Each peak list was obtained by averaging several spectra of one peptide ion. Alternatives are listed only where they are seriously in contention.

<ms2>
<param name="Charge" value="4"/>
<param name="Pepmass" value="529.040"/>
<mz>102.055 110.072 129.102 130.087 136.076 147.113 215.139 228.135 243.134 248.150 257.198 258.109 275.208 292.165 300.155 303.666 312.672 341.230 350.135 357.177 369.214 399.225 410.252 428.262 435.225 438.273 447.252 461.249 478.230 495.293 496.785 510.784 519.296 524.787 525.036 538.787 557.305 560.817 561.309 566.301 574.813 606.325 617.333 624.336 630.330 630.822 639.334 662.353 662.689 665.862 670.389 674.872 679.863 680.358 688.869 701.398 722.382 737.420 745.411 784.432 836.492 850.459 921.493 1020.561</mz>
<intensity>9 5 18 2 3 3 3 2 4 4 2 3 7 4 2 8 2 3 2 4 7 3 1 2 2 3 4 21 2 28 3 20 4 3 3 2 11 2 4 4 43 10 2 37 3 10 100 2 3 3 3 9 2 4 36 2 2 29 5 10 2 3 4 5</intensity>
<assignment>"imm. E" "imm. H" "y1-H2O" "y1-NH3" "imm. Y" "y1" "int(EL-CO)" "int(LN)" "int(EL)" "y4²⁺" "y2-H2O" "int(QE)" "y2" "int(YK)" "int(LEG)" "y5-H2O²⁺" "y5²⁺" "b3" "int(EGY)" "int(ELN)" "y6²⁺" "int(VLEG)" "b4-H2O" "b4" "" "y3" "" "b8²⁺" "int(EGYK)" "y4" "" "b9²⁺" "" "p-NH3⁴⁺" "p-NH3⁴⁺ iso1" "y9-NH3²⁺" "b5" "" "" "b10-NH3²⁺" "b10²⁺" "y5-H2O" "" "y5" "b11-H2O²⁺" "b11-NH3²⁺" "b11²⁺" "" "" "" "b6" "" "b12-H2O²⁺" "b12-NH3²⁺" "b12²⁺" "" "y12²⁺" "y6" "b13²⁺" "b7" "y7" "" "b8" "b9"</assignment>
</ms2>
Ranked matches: {"RLASELNHVQEVLEGYKK": "99%"}
PTMs: none; Share of listed intensity explained: 92%; Bonds covered: 15 of 17

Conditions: Sampled organism(s): Homo sapiens. Note that fragmentation was by HCD.